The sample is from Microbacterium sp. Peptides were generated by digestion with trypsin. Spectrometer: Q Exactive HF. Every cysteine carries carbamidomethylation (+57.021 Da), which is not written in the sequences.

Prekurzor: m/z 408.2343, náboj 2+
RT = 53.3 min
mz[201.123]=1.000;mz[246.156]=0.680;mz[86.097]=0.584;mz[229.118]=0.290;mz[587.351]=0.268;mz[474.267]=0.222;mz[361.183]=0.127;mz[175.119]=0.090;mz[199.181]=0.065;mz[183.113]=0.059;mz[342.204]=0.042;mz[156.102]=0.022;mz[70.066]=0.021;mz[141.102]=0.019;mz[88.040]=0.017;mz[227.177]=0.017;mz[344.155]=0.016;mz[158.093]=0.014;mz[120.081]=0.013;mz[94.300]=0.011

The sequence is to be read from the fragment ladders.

The precursor m/z of 408.2343 at charge 2+ translates to a neutral mass of 814.454 Da.

Here is the y series, read from the C-terminus and starting from water plus a proton (19.018):
y1 175.119: +156.101 = R
y2 246.156: +71.037 = A
y3 361.183: +115.027 = D
y4 474.267: +113.084 = L/I
y5 587.351: +113.084 = L/I
The gap from the last y ion to the whole peptide (MH+) is 228.11, which corresponds to possibly D + L/I, or E + V, or M + P (order not shown)

The b ions, taken from the N-terminus, build up from a proton (1.007):
b2 229.118: +228.111 = possibly D + L/I, or E + V, or M + P (order not shown)
b3 342.204: +113.086 = L/I

Sequence with mass gaps: [gap 228.111]LLDAR. L stands for leucine or isoleucine, which have the same mass.

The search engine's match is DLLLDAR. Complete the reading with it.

DL accounts for the 228.111 gap (calc. 228.111).
The whole peptide comes to 814.455 Da, against 814.454 measured.

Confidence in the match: 0.99
Matched peaks: 201.12: a2; 246.16: y2; 86.10: imm. L/I; 229.12: b2; 587.35: y5; 474.27: y4; 361.18: y3; 175.12: y1; 199.18: int. LL-CO; 342.20: b3; 88.04: a1; 227.18: int. LL; 344.16: y3-NH3; 158.09: y1-NH3